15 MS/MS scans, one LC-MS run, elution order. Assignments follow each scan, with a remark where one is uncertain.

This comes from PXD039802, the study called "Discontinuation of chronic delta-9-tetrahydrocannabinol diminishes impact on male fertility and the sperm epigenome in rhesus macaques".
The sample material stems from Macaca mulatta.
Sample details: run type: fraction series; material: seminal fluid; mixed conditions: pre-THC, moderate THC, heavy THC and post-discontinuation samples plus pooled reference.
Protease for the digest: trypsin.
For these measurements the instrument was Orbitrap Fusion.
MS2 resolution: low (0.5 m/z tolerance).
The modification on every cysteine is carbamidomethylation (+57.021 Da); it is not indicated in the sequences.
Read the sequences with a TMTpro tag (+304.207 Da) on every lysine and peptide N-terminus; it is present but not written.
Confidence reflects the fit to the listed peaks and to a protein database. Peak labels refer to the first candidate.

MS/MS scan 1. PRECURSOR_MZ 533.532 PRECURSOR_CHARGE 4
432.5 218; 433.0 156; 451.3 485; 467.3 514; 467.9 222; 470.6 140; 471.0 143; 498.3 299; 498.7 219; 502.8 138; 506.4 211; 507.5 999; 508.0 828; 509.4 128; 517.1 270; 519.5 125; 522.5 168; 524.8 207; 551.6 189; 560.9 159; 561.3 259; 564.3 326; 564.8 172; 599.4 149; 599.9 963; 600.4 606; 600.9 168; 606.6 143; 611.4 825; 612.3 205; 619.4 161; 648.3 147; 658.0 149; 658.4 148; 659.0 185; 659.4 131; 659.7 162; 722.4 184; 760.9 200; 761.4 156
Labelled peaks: b7^2 at 599.9 | y2 at 611.4 | y5^2 at 467.3 | y1 at 451.3 | b6^2 at 564.3 | y2 M+1 at 612.3 | b10^2 at 760.9 | b3-H2O at 658.4 | b8^2 or a3 at 648.3 | y6^2 at 502.8
Leading candidate: SFHWQHAPPQCK
Probability: 0.90
Close rivals: none close
Formula: C85[13C]14H145N23[15N]4O23S; Bond coverage: 4 of 11; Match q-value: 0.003; Observed mass: 2130.099 Da

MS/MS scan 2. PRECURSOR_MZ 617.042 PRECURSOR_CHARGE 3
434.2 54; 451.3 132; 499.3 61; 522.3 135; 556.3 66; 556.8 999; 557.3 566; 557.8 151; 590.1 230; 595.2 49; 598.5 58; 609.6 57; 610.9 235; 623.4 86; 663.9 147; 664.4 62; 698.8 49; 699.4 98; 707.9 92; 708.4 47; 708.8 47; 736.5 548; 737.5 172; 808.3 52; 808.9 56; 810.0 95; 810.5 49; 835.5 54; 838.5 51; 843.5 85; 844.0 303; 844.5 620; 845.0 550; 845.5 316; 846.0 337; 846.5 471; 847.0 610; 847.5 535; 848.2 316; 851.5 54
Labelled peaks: none made
Leading candidate: no peptide assigned
Observed mass: 1848.104 Da

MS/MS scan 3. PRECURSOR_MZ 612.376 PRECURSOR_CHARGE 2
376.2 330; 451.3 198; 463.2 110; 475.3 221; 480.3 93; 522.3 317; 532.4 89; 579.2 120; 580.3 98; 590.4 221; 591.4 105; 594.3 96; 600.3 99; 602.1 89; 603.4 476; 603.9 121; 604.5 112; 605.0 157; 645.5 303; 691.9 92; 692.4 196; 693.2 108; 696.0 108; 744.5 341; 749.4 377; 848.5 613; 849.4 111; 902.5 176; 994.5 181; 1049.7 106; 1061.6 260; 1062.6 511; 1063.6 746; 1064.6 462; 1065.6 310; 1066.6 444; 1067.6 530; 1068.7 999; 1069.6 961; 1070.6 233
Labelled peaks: y8 at 848.5 | p-H2O^2 at 603.4 | y7 at 749.4 | b5 at 744.5 | b1 at 376.2 | b4 at 645.5 | b2 at 475.3 | y6 at 692.4 | b7 at 902.5 | y5 at 579.2 | y8 M+1 at 849.4 | y4-NH3 at 463.2 | y6 M+1 at 693.2 | b8 at 1049.7 | y4 at 480.3 | b3 at 532.4
Leading candidate: AVGLVGTFR
Probability: 0.99
Close rivals: none close
Formula: C50[13C]7H95N13[15N]2O14; Bond coverage: 7 of 8; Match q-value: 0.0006; Observed mass: 1222.737 Da

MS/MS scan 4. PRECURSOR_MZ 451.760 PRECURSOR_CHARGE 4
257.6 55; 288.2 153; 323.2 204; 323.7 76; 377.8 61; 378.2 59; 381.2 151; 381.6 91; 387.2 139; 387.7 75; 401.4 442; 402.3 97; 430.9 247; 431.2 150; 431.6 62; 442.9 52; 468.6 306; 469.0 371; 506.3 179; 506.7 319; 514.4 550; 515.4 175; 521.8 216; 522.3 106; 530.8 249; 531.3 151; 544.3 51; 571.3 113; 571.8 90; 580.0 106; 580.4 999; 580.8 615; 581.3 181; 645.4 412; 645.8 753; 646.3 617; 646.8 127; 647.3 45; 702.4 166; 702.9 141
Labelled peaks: b7^2 at 580.4 | b8^2 at 645.8 | y4 at 514.4 | y3 at 401.4 | y5 at 645.4 | b6^2 at 530.8 | b6-H2O^2 at 521.8 | y5^2 at 323.2 | y4 M+1 at 515.4 | b9^2 at 702.4 | y2 at 288.2 | b8^3 at 431.2 | b7-H2O^2 at 571.3 | y3 M+1 at 402.3 | y4^2 at 257.6
Leading candidate: RHPDYSVMLLLR
Probability: 0.99
Close rivals: none close
Formula: C75[13C]7H135N21[15N]2O20S; Bond coverage: 5 of 11; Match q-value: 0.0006; Observed mass: 1803.011 Da

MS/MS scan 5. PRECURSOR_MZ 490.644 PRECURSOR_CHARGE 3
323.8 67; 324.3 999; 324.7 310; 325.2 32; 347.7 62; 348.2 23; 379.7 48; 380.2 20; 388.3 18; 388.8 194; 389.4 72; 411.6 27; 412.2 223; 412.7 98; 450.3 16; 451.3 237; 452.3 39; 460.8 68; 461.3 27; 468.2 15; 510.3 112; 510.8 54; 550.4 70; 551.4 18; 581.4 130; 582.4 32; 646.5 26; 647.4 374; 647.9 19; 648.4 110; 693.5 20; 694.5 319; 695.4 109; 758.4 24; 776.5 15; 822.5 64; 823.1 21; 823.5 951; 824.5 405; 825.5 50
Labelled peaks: y3^2 at 324.3 | b4 at 823.5 | b4 M+1 at 824.5 | y3 at 647.4 | b3 at 694.5 | y1 at 451.3 | b4^2 at 412.2 | y4^2 at 388.8 | b2 at 581.4 | b6^2 at 510.3 | b3 M+1 at 695.4 | y2 at 550.4 | b5^2 at 460.8 | y4-H2O^2 at 379.7 | y1 M+1 at 452.3 | b2 M+1 at 582.4 | y2 M+1 at 551.4 | y4 at 776.5
Leading candidate: YLIEPVK
Probability: 0.99
Close rivals: none close
Formula: C58[13C]14H118N10[15N]4O17; Bond coverage: 5 of 6; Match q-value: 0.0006; Protein's organism: Macaca mulatta; Observed mass: 1468.910 Da

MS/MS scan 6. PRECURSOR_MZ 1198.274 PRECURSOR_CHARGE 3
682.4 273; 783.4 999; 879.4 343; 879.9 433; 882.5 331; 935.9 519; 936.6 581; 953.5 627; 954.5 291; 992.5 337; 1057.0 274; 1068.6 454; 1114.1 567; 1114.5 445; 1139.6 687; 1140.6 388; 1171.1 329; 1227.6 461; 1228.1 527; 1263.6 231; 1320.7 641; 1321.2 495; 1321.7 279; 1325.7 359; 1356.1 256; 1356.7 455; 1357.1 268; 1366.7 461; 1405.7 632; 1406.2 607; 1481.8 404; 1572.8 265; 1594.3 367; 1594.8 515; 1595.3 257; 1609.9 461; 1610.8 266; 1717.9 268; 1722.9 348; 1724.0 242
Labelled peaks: y4 at 783.4 | y8 at 1139.6 | b22^2 at 1320.7 | b24^2 at 1405.7 | y6 at 953.5 | b18^2 at 1114.1 | b15^2 at 935.9 | y27^2 at 1594.8 | b20^2 at 1227.6 | y12 at 1609.9 | y10 at 1366.7 | y7 at 1068.6 | y11 at 1481.8 | y8 M+1 at 1140.6 | b10 at 1325.7 | y13 at 1722.9 | b14^2 at 879.4 | b16^2 at 992.5 | y5 at 882.5 | b19^2 at 1171.1 | y6 M+1 at 954.5 | b17^2 at 1057.0 | y3 at 682.4 | y12 M+1 at 1610.8 | b12 at 1572.8 | b23^2 at 1356.1 | y13 M+1 at 1724.0 | b21^2 at 1263.6
Leading candidate: TPGAVNACHISCNALLQDNIADAVTCAK
Probability: 0.99
Close rivals: none close
Formula: C138[13C]14H252N40[15N]4O49S3; Bond coverage: 15 of 27; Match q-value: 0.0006; Protein's organism: Macaca mulatta; Observed mass: 3591.800 Da

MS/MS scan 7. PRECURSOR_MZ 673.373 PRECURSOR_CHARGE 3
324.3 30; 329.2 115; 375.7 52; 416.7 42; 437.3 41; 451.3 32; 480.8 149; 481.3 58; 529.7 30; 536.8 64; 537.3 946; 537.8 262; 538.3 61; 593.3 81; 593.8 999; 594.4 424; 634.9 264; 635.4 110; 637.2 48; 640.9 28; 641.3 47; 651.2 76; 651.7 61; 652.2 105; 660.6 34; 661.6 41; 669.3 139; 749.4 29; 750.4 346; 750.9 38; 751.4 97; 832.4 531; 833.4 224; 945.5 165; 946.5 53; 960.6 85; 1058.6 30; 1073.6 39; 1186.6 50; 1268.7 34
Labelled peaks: none made
Leading candidate: no peptide assigned
Observed mass: 2017.097 Da

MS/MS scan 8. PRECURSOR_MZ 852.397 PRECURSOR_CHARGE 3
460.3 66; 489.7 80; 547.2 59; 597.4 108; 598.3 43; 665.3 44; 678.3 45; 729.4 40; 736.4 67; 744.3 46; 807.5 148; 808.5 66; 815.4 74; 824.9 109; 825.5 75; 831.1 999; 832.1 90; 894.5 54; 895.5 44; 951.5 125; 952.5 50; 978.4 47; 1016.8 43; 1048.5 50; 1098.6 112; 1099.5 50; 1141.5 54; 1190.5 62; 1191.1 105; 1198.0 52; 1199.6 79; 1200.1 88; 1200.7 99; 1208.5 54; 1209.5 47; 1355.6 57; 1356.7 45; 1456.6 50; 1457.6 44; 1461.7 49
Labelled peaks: none made
Leading candidate: unknown
Observed mass: 2554.169 Da

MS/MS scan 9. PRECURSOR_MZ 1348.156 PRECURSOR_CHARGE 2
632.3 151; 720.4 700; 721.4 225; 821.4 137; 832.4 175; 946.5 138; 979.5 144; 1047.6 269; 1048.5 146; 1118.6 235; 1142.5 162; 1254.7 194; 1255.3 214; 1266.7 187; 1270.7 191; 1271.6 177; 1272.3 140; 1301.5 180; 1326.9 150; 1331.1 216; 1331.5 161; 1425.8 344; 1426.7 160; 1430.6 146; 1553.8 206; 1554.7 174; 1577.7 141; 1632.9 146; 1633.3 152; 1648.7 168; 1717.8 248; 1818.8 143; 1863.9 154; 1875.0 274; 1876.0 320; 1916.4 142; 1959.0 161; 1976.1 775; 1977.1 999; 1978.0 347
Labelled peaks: y18 M+1 at 1977.1 | y18 at 1976.1 | b3 at 720.4 | y13 at 1425.8 | y17 M+1 at 1876.0 | y17 at 1875.0 | y10 at 1047.6 | y11 at 1118.6 | b3 M+1 at 721.4 | y14 at 1553.8 | b8 at 1270.7 | b8 M+1 at 1271.6 | y8 at 832.4 | y14 M+1 at 1554.7 | b11 at 1648.7 | b7 at 1142.5 | y18-NH3 at 1959.0 | y13 M+1 at 1426.7 | b13 at 1863.9 | y6 at 632.3 | y10 M+1 at 1048.5 | b9 at 1430.6 | b6 at 979.5 | b10 at 1577.7 | y9 at 946.5 | b4 at 821.4
Leading candidate: NWDTGTYQCFATNSLGTIVSR
Probability: 0.99
Close rivals: none close
Formula: C111[13C]7H180N30[15N]2O38S; Bond coverage: 11 of 20; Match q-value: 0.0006; Observed mass: 2694.297 Da

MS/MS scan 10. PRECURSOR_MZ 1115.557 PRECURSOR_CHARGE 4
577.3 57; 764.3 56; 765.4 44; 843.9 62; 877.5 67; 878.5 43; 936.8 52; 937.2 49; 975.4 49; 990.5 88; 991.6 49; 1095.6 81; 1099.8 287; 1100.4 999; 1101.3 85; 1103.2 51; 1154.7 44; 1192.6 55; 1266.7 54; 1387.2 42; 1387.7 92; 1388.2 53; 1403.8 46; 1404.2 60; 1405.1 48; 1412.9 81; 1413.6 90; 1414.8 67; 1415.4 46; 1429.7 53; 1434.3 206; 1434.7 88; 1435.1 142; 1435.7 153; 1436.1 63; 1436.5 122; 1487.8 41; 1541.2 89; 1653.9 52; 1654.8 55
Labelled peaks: b17^2 at 1387.7 | y19^2 at 1541.2 | b6 at 990.5 | y6 at 1095.6 | b5 at 877.5 | y11^2 at 843.9 | y17^2 at 1404.2 | b4 at 764.3 | y7 at 1192.6 | b8 at 1266.7 | b6 M+1 at 991.6 | b5 M+1 at 878.5
Leading candidate: SEENILYLLCNPWCKEDTVFM[Oxidation]PDEDERK
Probability: 0.90
Close rivals: none close
Formula: C177[13C]21H307N41[15N]6O62S3; Bond coverage: 9 of 27; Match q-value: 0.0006; Protein's organism: Macaca mulatta; Observed mass: 4458.199 Da

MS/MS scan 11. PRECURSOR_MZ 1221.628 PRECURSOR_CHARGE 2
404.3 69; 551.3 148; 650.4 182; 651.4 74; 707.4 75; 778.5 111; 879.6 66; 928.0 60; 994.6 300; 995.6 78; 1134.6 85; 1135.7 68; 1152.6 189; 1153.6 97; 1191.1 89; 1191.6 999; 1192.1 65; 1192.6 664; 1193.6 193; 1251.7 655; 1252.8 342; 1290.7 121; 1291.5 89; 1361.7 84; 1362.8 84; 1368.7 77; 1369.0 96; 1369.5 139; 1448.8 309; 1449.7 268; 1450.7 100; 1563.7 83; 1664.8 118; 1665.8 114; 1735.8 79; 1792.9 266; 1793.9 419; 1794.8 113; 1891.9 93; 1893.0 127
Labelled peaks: y10 at 1191.6 | b10 at 1251.7 | b10 M+1 at 1252.8 | y13 at 1448.8 | b7 at 994.6 | y13 M+1 at 1449.7 | y17 at 1792.9 | b9 at 1152.6 | b3 at 650.4 | b2 at 551.3 | y18 M+1 at 1893.0 | y11 at 1290.7 | y15 at 1664.8 | y15 M+1 at 1665.8 | b5 at 778.5 | b9 M+1 at 1153.6 | y18 at 1891.9 | y11 M+1 at 1291.5 | b9-H2O at 1134.6 | y12 at 1361.7 | y12 M+1 at 1362.8 | y14 at 1563.7 | y16 at 1735.8 | b7 M+1 at 995.6 | b4 at 707.4 | b3 M+1 at 651.4 | b1 at 404.3 | b9-H2O M+1 at 1135.7 | b6 at 879.6
Leading candidate: VFVGATDSAVPCAMMLELAR
Probability: 0.99
Close rivals: none close
Formula: C100[13C]7H177N25[15N]2O31S3; Bond coverage: 10 of 19; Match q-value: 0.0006; Protein's organism: Macaca mulatta; Observed mass: 2441.241 Da

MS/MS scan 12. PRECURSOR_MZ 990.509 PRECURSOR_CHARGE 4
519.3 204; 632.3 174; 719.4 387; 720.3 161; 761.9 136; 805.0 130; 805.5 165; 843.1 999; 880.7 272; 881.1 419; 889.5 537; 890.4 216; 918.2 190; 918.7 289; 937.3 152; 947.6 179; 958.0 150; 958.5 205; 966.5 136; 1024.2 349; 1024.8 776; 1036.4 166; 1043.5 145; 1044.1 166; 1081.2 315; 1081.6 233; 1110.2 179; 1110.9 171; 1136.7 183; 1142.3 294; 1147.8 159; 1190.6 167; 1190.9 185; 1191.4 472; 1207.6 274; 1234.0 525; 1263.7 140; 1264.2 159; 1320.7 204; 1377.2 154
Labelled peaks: b20^3 at 843.1 | y8 at 889.5 | y6 at 719.4 | b25^3 at 1024.2 | b27^3 at 1081.2 | y11 at 1207.6 | b21^3 at 880.7 | y8 M+1 at 890.4 | y12 at 1320.7 | y4 at 519.3 | b22^3 at 918.2 | b30^3 at 1190.9 | b7 at 1136.7 | b28^3 at 1110.2 | y5 at 632.3 | y9 at 1036.4 | y6 M+1 at 720.3 | b29^3 at 1147.8 | b26^3 at 1043.5 | b20^2 at 1263.7
Leading candidate: HQDILQPVAGPGHWNDPDMLLIGNFGLSLEQSR
Probability: 0.90
Close rivals: none close
Formula: C170[13C]7H273N47[15N]2O52S; Bond coverage: 11 of 32; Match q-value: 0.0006; Observed mass: 3958.007 Da

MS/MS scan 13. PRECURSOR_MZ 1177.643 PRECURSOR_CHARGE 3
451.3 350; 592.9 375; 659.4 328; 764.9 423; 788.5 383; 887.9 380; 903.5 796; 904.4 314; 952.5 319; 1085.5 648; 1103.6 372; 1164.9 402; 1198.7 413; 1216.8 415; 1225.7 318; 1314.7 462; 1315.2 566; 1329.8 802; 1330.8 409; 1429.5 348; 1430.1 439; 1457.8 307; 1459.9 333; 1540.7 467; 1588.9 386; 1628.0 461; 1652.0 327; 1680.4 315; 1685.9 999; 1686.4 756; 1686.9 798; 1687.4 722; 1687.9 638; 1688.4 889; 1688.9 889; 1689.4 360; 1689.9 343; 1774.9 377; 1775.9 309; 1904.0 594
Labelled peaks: b9 at 1329.8 | b5 at 903.5 | y10 at 1904.0 | b21^2 at 1540.7 | y17^2 at 1314.7 | b12 at 1628.0 | b11^2 at 764.9 | b8 at 1216.8 | b8-H2O at 1198.7 | b9 M+1 at 1330.8 | y8 at 1588.9 | b4 at 788.5 | y9 at 1774.9 | y5^2 at 592.9 | b7 at 1103.6 | y1 at 451.3 | y7 at 1459.9 | b3 at 659.4 | b5 M+1 at 904.4 | y9 M+1 at 1775.9 | b10 at 1457.8
Leading candidate: LQLEDLSLIQAVEWECDEATKK
Probability: 0.99
Close rivals: none close
Formula: C138[13C]21H259N31[15N]6O49S; Bond coverage: 14 of 21; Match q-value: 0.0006; Protein's organism: Macaca mulatta; Observed mass: 3529.907 Da

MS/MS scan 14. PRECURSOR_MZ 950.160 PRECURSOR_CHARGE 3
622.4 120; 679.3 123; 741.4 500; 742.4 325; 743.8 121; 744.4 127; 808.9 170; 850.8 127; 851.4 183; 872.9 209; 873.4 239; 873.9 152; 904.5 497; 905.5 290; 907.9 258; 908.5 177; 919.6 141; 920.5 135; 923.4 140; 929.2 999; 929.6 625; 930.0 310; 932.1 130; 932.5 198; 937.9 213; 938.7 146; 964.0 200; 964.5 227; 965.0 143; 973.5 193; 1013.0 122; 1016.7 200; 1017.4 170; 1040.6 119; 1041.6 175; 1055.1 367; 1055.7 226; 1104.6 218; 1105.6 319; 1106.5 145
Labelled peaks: y6 at 741.4 | y7 at 904.5 | b6 at 1105.6 | y7 M+1 at 905.5 | b11^2 at 873.4 | y9 at 1104.6 | b10^2 at 808.9 | b6 M+1 at 1106.5 | b5 at 919.6 | b8^2 at 679.3 | b9^2 at 743.8
Leading candidate: LM[Oxidation]QILWHDEEESLYPAVWLR
Probability: 0.90
Close rivals: none close
Formula: C126[13C]7H199N29[15N]2O36S; Bond coverage: 8 of 19; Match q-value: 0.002; Observed mass: 2847.458 Da

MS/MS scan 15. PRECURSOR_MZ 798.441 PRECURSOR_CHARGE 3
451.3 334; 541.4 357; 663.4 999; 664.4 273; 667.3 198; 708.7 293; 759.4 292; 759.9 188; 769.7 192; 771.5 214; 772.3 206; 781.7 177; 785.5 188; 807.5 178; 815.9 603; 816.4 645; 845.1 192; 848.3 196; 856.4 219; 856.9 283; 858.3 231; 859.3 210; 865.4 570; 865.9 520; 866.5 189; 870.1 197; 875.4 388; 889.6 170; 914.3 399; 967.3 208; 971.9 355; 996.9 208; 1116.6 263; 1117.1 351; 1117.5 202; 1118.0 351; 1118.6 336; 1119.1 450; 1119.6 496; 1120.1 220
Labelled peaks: none made
Leading candidate: unassigned
Observed mass: 2392.301 Da